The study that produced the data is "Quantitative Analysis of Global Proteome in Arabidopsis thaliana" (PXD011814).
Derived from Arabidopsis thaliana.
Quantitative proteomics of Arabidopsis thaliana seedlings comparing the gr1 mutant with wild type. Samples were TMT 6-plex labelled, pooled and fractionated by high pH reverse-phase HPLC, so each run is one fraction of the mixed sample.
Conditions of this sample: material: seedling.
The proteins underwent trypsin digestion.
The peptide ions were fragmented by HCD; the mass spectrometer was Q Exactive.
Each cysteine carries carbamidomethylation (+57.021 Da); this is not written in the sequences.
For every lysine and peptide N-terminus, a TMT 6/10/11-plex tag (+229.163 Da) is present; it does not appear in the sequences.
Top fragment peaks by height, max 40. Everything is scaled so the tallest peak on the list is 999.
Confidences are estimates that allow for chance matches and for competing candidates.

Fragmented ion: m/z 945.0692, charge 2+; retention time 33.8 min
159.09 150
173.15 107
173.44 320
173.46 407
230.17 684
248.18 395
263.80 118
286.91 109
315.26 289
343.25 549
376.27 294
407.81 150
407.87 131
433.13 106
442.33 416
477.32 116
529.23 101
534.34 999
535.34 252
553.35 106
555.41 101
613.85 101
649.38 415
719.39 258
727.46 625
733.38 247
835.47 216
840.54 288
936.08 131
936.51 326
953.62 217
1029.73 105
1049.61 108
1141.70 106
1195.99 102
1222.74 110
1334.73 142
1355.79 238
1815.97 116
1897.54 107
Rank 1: LVLGDIITSVN[Deamidated]GTK (99%)
Calculated mass: 1888.1287 Da; Mass error: -2.6 ppm; Intensity explained: 65%; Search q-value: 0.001; Protein's organism: Arabidopsis thaliana; Measured neutral mass: 1888.124 Da; Stretches of unproven order: G4-D5
What each peak is:
230.17 → whole tag
315.26 → a1
343.25 → b1
376.27 → y1
442.33 → b2
477.32 → y2
534.34 → y3
555.41 → b3
649.38 → y4
727.46 → b5
835.47 → y6
840.54 → b6
936.08 → p-H2O(2+)
936.51 → y7
953.62 → b7
1049.61 → y8
1141.70 → b9
1222.74 → b10-H2O
1334.73 → y11
1355.79 → b11